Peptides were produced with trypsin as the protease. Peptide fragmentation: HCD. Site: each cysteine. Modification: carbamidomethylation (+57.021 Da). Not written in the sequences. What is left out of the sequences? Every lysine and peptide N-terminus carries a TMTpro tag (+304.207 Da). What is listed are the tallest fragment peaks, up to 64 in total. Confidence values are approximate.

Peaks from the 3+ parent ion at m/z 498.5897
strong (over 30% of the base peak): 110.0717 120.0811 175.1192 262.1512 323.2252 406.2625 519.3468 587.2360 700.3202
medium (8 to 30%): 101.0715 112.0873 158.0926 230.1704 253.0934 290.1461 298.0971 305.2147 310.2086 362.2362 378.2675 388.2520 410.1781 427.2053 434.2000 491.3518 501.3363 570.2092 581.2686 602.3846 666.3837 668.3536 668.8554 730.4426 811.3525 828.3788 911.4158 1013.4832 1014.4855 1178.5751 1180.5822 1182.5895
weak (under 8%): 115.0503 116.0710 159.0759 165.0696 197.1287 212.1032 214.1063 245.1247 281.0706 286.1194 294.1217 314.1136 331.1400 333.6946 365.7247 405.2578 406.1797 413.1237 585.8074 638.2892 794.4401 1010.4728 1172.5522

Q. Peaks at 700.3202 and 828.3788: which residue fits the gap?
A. They sit 128.0586 apart, and that matches glutamine (Q) (residue mass 128.0586).

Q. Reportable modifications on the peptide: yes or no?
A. Yes, oxidation on M3.

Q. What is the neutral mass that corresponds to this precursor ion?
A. That works out to 1492.747 Da: (m/z − 1.00728) × 3.

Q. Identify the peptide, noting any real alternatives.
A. TIM[Oxidation]QLCHDR, 0.99

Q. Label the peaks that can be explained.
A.
m/z 101.07: imm. Q
m/z 110.07: imm. H
m/z 112.09: imm. R-NH3
m/z 158.09: y1-NH3
m/z 175.12: y1
m/z 214.11: y3^2+
m/z 253.09: internal HD
m/z 290.15: y2
m/z 294.12: y4^2+
m/z 298.10: internal CH
m/z 305.21: cleaved tag
m/z 378.27: a1
m/z 406.18: y6-NH3^2+
m/z 406.26: b1
m/z 410.18: y3-NH3
m/z 413.12: internal CHD
m/z 427.21: y3
m/z 491.35: a2
m/z 501.34: b2-H2O
m/z 519.35: b2
m/z 570.21: y4-NH3
m/z 587.24: y4
m/z 602.38: b3-CH4SO
m/z 666.38: b3
m/z 700.32: y5
m/z 730.44: b4-CH4SO
m/z 794.44: b4
m/z 811.35: y6-NH3
m/z 828.38: y6
m/z 911.42: y7-CH4SO